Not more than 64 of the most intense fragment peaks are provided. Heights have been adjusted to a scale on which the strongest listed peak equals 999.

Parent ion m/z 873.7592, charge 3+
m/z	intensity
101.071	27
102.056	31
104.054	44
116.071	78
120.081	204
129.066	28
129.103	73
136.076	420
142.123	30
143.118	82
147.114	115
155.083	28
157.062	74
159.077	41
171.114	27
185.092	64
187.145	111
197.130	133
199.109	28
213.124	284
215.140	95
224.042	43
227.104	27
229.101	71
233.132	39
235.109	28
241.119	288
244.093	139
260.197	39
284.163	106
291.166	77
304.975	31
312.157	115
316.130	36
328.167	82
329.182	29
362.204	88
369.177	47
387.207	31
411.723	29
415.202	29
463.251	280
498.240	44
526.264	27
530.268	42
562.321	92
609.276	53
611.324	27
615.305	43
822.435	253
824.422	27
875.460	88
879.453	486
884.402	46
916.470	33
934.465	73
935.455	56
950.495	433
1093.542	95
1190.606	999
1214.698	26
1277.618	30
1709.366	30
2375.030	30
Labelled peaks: {"int AG-CO": 101.071, "imm M": 104.054, "imm F": 120.081, "int AG": 129.066, "y1-H2O": 129.103, "imm Y": 136.076, "y1": 147.114, "int GP": 155.083, "int GT": 159.077, "int SP": 185.092, "a2": 187.145, "b2-H2O": 197.130, "int PE[Methyl]-CO": 213.124, "b2": 215.140, "int PM": 229.101, "int YA": 235.109, "int PE[Methyl]": 241.119, "b3-H2O": 284.163, "y3": 291.166, "int PE[Methyl]A": 312.157, "int SPM": 316.130, "int PMV": 328.167, "int VTAG": 329.182, "y4": 362.204, "int PE[Methyl]AG": 369.177, "y8++": 411.723, "int SPMV": 415.202, "y5": 463.251, "b5": 530.268, "y6": 562.321, "b6-H2O": 611.324, "y8": 822.435, "y9": 879.453, "b9-H2O": 916.470, "b9": 934.465, "y10": 950.495, "y11": 1093.542, "y12": 1190.606, "y13": 1277.618}
Candidate peptides: {"ITSPMVGTFYASSSPE[Methyl]AGPYVTAGSK": 0.90}
Mods: methylation on E16
Intensity explained: 83%
Bond coverage: 14 of 25
Protein: Biotin carboxyl carrier protein of acetyl-CoA carboxylase (accB, P49786)
Protein positions: 84-109
Neutral mass: 2618.256 Da

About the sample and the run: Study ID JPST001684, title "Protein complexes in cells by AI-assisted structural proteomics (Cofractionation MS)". Sample: Bacillus subtilis subsp. subtilis str. 168. Sample details: strain: 168. The proteins were cleaved with trypsin. MS/MS acquired on Q Exactive.